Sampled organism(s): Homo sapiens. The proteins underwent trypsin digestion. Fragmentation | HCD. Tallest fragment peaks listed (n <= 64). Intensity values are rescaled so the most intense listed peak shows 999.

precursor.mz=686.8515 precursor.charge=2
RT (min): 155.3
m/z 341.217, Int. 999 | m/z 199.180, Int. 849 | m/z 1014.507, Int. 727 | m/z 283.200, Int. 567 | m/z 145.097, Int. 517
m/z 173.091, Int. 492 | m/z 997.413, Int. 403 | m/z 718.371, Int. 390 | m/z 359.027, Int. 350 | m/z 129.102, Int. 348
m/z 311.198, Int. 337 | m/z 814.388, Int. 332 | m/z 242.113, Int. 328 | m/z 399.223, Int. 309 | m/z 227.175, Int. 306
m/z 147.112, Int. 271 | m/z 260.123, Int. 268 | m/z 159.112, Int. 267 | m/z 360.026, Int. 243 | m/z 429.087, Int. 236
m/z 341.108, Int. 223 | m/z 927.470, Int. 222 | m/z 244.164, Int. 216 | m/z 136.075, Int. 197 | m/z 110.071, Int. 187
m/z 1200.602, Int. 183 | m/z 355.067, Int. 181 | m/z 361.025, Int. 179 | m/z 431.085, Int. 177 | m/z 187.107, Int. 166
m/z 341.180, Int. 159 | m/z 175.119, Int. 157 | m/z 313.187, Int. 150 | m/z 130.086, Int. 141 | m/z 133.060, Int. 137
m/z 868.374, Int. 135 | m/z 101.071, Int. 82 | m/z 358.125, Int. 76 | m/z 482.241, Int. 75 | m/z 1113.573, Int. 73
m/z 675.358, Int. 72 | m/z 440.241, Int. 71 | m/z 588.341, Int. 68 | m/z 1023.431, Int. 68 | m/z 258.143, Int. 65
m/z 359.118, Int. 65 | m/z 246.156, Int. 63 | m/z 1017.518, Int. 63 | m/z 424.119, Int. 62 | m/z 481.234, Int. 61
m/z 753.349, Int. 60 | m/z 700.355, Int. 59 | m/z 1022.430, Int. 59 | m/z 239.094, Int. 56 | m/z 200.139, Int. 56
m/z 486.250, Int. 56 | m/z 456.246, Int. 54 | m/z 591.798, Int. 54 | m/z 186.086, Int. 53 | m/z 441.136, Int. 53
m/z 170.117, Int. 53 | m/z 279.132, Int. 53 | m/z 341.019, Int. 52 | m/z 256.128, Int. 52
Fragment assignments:
147.112 y1 +K
244.164 y2 +P
341.217 y3 +P
700.355 y6 +Q[+0.9840]TE
814.388 y7 +N
927.470 y8 +I
1014.507 y9 +S
1113.573 y10 +V
1200.602 y11 +S
173.091 b2 +TA
260.123 b3 +S
129.102 y1-H2O
130.086 y1-NH3
591.798 y11-H2O++
242.113 b3-H2O
341.180 b4-H2O
145.097 a2
258.143 internal ASV
Match: TASVSINQ[+0.9840]TEPPK
Certainty: more likely than not, 80%
Competing matches: TASVSIN[+0.9840]QTEPPK (less likely, 20%)
Positional isomers that this scan does not fully resolve.
From protein: Ephrin type-A receptor 2 (EPHA2, P29317); Residues: 429-441; Measured neutral mass: 1371.688 Da